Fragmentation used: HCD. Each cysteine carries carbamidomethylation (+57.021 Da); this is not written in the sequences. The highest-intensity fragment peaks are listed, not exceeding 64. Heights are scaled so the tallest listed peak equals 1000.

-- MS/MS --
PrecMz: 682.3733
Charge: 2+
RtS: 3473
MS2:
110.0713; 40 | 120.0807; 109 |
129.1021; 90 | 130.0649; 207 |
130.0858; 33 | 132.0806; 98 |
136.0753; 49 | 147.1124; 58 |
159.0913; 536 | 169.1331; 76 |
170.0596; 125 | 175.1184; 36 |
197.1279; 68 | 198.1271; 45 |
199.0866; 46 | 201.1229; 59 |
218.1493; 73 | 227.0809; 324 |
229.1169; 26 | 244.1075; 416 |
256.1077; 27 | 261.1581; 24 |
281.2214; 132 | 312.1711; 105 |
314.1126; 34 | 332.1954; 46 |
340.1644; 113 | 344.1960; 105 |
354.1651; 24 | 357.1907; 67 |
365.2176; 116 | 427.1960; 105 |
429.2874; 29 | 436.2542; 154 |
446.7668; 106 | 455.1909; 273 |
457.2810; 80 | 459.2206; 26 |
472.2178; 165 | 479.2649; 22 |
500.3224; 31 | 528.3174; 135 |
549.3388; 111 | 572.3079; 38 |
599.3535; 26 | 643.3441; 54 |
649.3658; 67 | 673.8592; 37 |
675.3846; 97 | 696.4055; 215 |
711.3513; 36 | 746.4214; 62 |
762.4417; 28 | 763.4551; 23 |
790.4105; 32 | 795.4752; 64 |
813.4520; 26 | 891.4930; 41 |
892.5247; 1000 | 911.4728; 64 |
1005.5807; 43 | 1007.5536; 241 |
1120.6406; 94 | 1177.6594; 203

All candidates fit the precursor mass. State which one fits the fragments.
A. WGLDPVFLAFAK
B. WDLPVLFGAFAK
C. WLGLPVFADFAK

Option A: WGLDPVFLAFAK. How many b and y ions does each candidate match? 15 for A, 5 for B and 7 for C.

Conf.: 99%
Interpreted peaks:
892.5247  y8
159.0913  W immonium
244.1075  b2
1007.5536  y9
696.4055  y6
1177.6594  y11
472.2178  b4
436.2542  y4
528.3174  internal PVFLA
365.2176  y3
549.3388  y5
120.0807  F immonium
446.7668  y8^2
344.1960  internal PVF
675.3846  internal PVFLAF
1120.6406  y10
129.1021  y1-H2O
457.2810  internal PVFL
169.1331  internal PV-CO
218.1493  y2
197.1279  internal PV
357.1907  b3
795.4752  y7
201.1229  y2-NH3
147.1124  y1
332.1954  internal FLA
673.8592  precursor-NH3^2
130.0858  y1-NH3
459.2206  internal DPVF
229.1169  internal LD
261.1581  internal FL
479.2649  internal FLAF